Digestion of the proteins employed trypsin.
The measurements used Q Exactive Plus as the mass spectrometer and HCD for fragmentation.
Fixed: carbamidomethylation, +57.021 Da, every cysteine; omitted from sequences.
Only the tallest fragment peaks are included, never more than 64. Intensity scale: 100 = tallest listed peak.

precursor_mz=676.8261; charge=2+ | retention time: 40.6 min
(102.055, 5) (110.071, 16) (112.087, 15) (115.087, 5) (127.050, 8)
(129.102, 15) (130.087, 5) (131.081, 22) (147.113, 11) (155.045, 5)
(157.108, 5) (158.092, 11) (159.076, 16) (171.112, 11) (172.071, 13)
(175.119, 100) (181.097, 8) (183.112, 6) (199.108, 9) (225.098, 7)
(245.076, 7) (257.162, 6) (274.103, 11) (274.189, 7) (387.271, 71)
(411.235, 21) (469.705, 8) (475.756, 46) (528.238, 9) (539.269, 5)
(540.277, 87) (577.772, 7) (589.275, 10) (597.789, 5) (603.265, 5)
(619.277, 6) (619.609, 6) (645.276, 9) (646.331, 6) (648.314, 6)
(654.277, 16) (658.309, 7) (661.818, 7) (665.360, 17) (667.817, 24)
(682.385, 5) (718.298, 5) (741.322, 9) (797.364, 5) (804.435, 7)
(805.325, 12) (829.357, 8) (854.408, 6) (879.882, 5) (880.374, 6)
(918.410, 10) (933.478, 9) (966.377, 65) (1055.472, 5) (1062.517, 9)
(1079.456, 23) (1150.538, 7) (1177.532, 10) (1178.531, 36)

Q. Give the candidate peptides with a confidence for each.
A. SADEERYDLVR, 0.99

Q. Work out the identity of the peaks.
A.
175.119	y1 +R
274.189	y2 +V
387.271	y3 +L
665.360	y5 +YD
411.235	y6(2+) +R
475.756	y7(2+) +E
540.277	y8(2+) +E
597.789	y9(2+) +D
159.076	b2 +SA
274.103	b3 +D
966.377	b8
1079.456	b9 +L
1178.531	b10 +V
157.108	y1-H2O
158.092	y1-NH3
257.162	y2-NH3
804.435	y6-NH3
933.478	y7-NH3
1062.517	y8-NH3
589.275	y9-NH3(2+)
131.081	a2
1150.538	a10
667.817	precursor-H2O(2+)
245.076	int(DE)
102.055	imm. E
112.087	imm. R-NH3
Probably co-isolated: GNPTVECDVHLSDGSM[Oxidation]HR (3+), giving b2 172.071, y5 603.265, y6 718.298, y7 805.325, y8 918.410, y9 1055.472